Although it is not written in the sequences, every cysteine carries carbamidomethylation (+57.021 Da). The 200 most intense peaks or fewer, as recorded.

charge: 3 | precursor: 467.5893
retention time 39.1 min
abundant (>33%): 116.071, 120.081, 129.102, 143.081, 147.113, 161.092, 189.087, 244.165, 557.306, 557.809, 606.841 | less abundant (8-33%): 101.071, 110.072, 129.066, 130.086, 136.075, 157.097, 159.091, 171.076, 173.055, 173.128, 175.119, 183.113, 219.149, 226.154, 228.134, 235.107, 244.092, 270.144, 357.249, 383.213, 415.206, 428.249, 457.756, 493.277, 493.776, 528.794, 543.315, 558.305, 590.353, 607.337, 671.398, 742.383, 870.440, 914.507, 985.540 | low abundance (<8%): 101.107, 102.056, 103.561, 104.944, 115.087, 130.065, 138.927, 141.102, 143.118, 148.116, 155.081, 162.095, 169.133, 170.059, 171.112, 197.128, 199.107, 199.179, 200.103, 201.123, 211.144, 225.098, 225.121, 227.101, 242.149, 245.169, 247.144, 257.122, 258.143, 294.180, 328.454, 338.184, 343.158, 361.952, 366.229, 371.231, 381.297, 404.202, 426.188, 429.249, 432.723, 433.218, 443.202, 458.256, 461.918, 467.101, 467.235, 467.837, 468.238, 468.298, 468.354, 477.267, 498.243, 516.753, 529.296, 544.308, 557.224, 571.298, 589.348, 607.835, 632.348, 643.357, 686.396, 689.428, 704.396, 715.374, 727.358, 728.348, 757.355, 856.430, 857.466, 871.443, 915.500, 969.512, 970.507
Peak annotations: y11++ at 557.31; y2 at 244.17; y1-H2O at 129.10; a2 at 161.09; b2 at 189.09; internal AA at 143.08; y12++ at 606.84; y11++ isotope at 557.81; y1 at 147.11; internal TV-CO at 173.13; y9++ at 493.28; b2-H2O at 171.08; internal VG at 157.10; y8 at 914.51; y5 at 543.32; y12++ isotope at 607.34; internal TV-H2O at 183.11; y10++ at 528.79; internal GA-CO at 101.07; internal KGEL at 428.25; y2-H2O at 226.15; y3 at 357.25; y9++ isotope at 493.78; y1-NH3 at 130.09; y9 at 985.54; b3-H2O at 270.14; internal VGA at 228.13; immonium W at 159.09; y8++ at 457.76; internal GA at 129.07; y11++ 2nd isotope at 558.31; y2 isotope at 245.17; internal TV at 201.12; internal GAA at 200.10; y10++ isotope at 529.30; internal AA-CO at 115.09; a2 isotope at 162.10; immonium E at 102.06; immonium K at 101.11; y12++ 2nd isotope at 607.84; internal GAAG at 257.12; internal LP at 211.14; internal KGEL isotope at 429.25; internal TVG at 258.14; y8++ isotope at 458.26; p-NH3+++ at 461.92; y1 isotope at 148.12
Potential peptides:
  STVGAAGWKGELPK | 99%
Molecular formula: C63H101N17O19; Error: +0.1 ppm; Intensity explained: 64%; Taxon: Homo sapiens; Precursor neutral mass: 1399.746 Da

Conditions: The specimen is from Homo sapiens. Sample details: material: ejaculated spermatozoa. The data were collected using HCD fragmentation.